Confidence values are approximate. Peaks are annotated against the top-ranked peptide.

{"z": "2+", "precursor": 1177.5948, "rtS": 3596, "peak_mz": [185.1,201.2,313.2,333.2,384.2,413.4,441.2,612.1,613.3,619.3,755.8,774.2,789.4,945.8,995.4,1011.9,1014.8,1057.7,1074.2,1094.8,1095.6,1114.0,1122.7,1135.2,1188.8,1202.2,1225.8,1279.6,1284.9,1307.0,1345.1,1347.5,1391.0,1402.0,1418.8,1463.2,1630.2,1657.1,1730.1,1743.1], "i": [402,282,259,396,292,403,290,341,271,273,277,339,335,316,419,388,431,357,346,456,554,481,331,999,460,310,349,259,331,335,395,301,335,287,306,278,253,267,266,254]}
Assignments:
  333.2 y2 +WK
  1743.1 y15
  313.2 b3 +LQA
  384.2 b4 +A
  612.1 b6 +LD
  1011.9 b19²⁺
Call: LQAALDMQSGIIHAAEEKDWK 0.90
Molecular formula: C103H164N28O33S | Calculated monoisotopic mass: 2353.1736 Da | Error: +0.6 ppm | Explained intensity: 14% | Backbone bonds with an ion: 4 of 20 | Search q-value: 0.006 | Observed mass: 2353.175 Da

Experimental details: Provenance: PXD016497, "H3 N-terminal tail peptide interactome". Sample from Xenopus laevis. The sample: material: egg extract; extract: biotinylated H3.3 N-terminal tail peptide pull-down, streptavidin beads. Digestion of the proteins employed trypsin. Instrument and fragmentation method: Orbitrap Fusion, HCD. MS2 resolution: low (0.5 m/z tolerance).